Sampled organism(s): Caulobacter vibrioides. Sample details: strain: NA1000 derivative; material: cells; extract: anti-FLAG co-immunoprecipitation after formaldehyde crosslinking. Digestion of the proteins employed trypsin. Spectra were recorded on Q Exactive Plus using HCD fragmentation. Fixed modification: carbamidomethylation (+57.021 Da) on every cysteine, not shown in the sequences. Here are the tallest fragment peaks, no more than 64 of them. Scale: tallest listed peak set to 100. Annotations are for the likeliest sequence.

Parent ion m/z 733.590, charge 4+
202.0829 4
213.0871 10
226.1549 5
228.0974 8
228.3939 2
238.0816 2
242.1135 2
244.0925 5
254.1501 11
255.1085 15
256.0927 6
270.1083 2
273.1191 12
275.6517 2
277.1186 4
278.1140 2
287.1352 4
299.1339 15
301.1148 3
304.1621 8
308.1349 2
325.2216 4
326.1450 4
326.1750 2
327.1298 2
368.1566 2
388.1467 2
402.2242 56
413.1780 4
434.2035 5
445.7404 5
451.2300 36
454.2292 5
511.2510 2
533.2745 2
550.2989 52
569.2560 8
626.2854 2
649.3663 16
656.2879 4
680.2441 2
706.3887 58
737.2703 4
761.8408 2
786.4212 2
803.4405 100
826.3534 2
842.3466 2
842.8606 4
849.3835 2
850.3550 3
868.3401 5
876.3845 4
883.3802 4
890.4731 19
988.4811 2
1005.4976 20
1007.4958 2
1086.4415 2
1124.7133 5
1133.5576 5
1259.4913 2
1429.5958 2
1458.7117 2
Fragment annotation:
ion	m/z
internal-NS	202.0829
internal-PD	213.0871
internal-SPG	242.1135
internal-QD	244.0925
internal-PGV	254.1501
b3-H2O	255.1085
b3-NH3	256.0927
b3	273.1191
y4²⁺	275.6517
internal-FE	277.1186
internal-YN	278.1140
y2-NH3	287.1352
y2	304.1621
b4-H2O	326.1450
b4-NH3	327.1298
y7²⁺	402.2242
b5-H2O	413.1780
y3-NH3	434.2035
y8²⁺	445.7404
y3	451.2300
internal-PDLQ	454.2292
y4-NH3	533.2745
y4	550.2989
internal-PDLQD	569.2560
y5	649.3663
internal-PDLQDS	656.2879
y6	706.3887
y7-NH3	786.4212
y7	803.4405
b9	868.3401
y8	890.4731
y9-NH3	988.4811
y9	1005.4976
y10	1133.5576
b12	1259.4913
y13	1458.7117
First choice: ANSASANDLYNNLTPDLQDSPGVVFER, carrying an aluminium ion in place of three protons (+23.958 Da) at an undetermined site
Match probability: 90%
Protein: Soluble lytic murein transglycosylase SdpA (sdpA, A0A0H3C7P1)
Location: 245-271
Neutral mass: 2930.331 Da